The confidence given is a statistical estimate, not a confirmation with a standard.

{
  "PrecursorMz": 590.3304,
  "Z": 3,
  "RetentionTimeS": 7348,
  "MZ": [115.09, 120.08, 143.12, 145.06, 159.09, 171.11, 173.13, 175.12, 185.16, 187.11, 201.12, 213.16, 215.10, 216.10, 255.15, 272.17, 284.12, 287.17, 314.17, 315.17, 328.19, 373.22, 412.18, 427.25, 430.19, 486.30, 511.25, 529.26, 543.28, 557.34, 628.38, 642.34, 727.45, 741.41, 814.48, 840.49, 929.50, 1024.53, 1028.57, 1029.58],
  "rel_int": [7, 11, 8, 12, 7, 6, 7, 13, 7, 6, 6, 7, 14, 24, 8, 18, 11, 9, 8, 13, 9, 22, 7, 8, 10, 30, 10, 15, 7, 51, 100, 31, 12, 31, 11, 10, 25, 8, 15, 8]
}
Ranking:
* SGAVDVLVVDSVAALTPR (firm)
Modifications: none; Precursor mass error: -2.1 ppm; Explained intensity: 90%; Bonds covered: 16 of 17; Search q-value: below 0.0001; Measured neutral mass: 1767.969 Da; Stretches of unproven order: S1-G2
Explained peaks:
* 143.12 = internal AV-CO
* 145.06 = b2
* 171.11 = internal AV
* 175.12 = y1
* 185.16 = internal VL-CO
* 187.11 = internal SV
* 213.16 = internal VL
* 215.10 = internal VD
* 216.10 = b3
* 255.15 = y2-NH3
* 272.17 = y2
* 287.17 = a4
* 314.17 = internal VDV
* 315.17 = b4
* 328.19 = internal DVL
* 373.22 = y3
* 412.18 = b5-H2O
* 427.25 = internal VDVL
* 430.19 = b5
* 486.30 = y4
* 511.25 = b6-H2O
* 529.26 = b6
* 557.34 = y5
* 628.38 = y6
* 642.34 = b7
* 727.45 = y7
* 741.41 = b8
* 814.48 = y8
* 840.49 = b9
* 929.50 = y9
* 1024.53 = b11-H2O
* 1028.57 = y10

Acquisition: Protease: trypsin. The fragmentation method was HCD, and the measurements were made on Orbitrap Exploris 480.